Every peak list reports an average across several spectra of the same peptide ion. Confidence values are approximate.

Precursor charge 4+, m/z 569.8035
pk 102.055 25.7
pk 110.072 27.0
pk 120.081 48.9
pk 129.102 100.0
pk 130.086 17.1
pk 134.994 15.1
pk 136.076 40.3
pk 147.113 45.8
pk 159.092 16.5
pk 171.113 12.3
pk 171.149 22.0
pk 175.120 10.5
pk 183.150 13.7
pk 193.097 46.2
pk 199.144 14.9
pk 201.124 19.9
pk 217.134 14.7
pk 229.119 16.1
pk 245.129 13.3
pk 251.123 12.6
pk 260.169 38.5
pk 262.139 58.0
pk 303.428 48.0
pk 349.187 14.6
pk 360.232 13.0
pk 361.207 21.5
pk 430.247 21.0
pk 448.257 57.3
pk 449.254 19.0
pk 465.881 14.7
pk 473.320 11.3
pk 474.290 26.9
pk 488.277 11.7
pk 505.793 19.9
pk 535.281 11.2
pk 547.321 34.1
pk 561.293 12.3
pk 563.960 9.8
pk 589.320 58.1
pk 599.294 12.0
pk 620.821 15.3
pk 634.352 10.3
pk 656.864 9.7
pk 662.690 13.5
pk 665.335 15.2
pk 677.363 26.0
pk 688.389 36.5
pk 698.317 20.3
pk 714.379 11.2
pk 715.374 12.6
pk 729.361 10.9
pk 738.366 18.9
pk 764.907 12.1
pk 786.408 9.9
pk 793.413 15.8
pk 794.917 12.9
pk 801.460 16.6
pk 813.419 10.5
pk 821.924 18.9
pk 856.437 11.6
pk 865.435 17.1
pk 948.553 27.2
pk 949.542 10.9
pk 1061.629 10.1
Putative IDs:
  GYKVVSGGTDNHLFLVDLVDK (secure)
Modifications: none
Molecular formula: C103H162N26O32
Calculated monoisotopic mass: 2275.1848 Da
Taxon: Escherichia coli
Identified fragments:
- immonium H, 110.072
- immonium F, 120.081
- y1-18, 129.102
- y1-17, 130.086
- immonium Y, 136.076
- y1, 147.113
- int(VV-28), 171.149
- a2, 193.097
- int(VV), 199.144
- int(DL-28), 201.124
- int(DL), 229.119
- y2, 262.139
- b3, 349.187
- int(FLV), 360.232
- y3, 361.207
- b4-18, 430.247
- b4, 448.257
- b4 13C, 449.254
- y4, 474.290
- b5, 547.321
- y5, 589.320
- b12-18^2, 599.294
- b6, 634.352
- y11^2, 656.864
- y6, 688.389
- y12^2, 714.379
- b14-18^2, 729.361
- b14^2, 738.366
- y13^2, 764.907
- b15-17^2, 786.408
- y14^2, 793.413
- b15^2, 794.917
- y7, 801.460
- y15-17^2, 813.419
- y15^2, 821.924
- y16-18^2, 856.437
- y16^2, 865.435
- y8, 948.553
- y8 13C, 949.542
- y9, 1061.629

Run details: The sample derives from Escherichia coli. Which fragmentation method? HCD.